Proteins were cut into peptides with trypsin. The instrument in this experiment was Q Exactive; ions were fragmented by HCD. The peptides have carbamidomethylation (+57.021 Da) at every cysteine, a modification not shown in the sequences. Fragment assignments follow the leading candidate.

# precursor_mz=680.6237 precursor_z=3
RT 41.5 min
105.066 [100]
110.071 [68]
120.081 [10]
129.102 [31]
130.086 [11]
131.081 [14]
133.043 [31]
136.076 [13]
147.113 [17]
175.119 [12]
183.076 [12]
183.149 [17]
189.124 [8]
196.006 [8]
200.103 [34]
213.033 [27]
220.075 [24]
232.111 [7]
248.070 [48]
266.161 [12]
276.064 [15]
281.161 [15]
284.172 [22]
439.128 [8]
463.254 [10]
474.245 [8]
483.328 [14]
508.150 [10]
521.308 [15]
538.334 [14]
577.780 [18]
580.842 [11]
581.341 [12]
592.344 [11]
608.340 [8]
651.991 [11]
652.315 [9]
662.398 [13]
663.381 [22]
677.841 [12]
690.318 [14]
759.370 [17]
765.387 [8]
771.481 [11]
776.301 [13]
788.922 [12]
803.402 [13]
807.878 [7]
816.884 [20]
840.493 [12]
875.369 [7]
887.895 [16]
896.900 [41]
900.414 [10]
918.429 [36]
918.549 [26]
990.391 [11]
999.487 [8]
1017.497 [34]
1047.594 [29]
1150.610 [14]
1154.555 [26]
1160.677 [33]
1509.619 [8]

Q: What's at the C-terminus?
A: Lysine (K)

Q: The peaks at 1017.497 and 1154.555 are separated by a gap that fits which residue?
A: The distance between the peaks is 137.058, which fits the residue mass of histidine (H), 137.059.

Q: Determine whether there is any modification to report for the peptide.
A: Yes, it carries oxidation to kynurenine on W14.

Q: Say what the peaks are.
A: 110.071: imm(H) | 129.102: y1-H2O | 130.086: y1-NH3 | 133.043: imm(C(cam)) | 136.076: imm(Y) | 147.113: y1 | 220.075: a2 | 248.070: b2 | 266.161: y2-H2O | 276.064: int. CD | 284.172: y2 | 439.128: int. CDY | 474.245: y3 | 577.780: y9^2+ | 677.841: y11^2+ | 690.318: y5 | 759.370: y12^2+ | 803.402: y6 | 807.878: y13-H2O^2+ | 816.884: y13^2+ | 887.895: y14-H2O^2+ | 896.900: y14^2+ | 900.414: y7-H2O | 918.429: y7 | 999.487: y8-H2O | 1017.497: y8 | 1154.555: y9

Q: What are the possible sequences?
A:
- SCCDYSLHVDISEW(kyn)HK: 90%

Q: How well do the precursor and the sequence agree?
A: The computed m/z is 680.6244; the error is therefore -1.0 ppm.

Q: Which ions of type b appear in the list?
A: b2.